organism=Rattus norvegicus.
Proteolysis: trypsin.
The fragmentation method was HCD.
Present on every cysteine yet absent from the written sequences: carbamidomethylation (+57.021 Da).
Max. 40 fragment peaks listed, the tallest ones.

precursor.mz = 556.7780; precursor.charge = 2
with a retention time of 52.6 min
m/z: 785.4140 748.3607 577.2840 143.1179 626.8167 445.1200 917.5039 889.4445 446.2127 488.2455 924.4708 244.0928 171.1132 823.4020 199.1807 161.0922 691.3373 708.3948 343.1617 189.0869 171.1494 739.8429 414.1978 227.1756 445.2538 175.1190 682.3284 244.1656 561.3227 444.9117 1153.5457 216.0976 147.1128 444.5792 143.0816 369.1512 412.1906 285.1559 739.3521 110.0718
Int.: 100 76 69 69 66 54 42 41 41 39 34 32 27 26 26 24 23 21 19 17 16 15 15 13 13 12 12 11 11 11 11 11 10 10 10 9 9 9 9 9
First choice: TSTDFSDVIK
Match probability: 0.90
Molecular formula: C48H77N11O19 | Calculated mass: 1111.5397 Da | Mass error: +1.6 ppm | Intensity explained: 11% | Cleavages seen: 4 of 9 | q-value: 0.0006 | Precursor neutral mass: 1111.541 Da
Explained peaks:
y1 147.11
y5 561.32
y6 708.39
y8 924.47
b2 189.09
a2 161.09